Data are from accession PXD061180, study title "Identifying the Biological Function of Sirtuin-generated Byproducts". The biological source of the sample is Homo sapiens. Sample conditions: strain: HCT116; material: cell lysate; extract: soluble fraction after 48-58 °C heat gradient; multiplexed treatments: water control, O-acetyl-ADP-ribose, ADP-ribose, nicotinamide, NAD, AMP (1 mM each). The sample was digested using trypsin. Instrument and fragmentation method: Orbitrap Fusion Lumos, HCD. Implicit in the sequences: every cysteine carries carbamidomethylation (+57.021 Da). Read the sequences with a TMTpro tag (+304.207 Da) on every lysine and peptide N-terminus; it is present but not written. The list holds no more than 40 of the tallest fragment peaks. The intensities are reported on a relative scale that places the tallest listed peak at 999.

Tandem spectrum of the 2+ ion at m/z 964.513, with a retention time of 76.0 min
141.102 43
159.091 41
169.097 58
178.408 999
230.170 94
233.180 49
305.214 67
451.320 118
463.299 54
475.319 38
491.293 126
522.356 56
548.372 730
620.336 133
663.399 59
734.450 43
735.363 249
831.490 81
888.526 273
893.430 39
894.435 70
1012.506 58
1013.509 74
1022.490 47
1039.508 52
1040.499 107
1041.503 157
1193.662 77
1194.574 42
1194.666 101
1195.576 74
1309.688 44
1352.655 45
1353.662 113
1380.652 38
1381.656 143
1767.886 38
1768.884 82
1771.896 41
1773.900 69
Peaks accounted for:
- y1 +K, 451.320
- y2 +P, 548.372
- y3 +W, 734.450
- y5 +PG, 888.526
- y8 +GTF, 1193.662
- b1 +W, 491.293
- b2 +E, 620.336
- b3 +N(+0.98), 735.363
- b5 +GT, 893.430
- b6 +F, 1040.499
- b8 +PG, 1194.574
- b9 +W, 1380.652
- b6-H2O, 1022.490
- a1, 463.299
- a6, 1012.506
- a9, 1352.655
- Imm-W, 159.091
- tag ion, 305.214
- a6 iso1, 1013.509
- y8 iso1, 1194.666
Proposed peptide: WEN(+0.98)GTFPGWPK (confidence 0.99)
Theoretical neutral mass: 1927.0125 Da
Intensity explained: 51%
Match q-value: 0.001
Precursor neutral mass: 1927.011 Da
Stretches of unproven order: G4-T5, P7-G8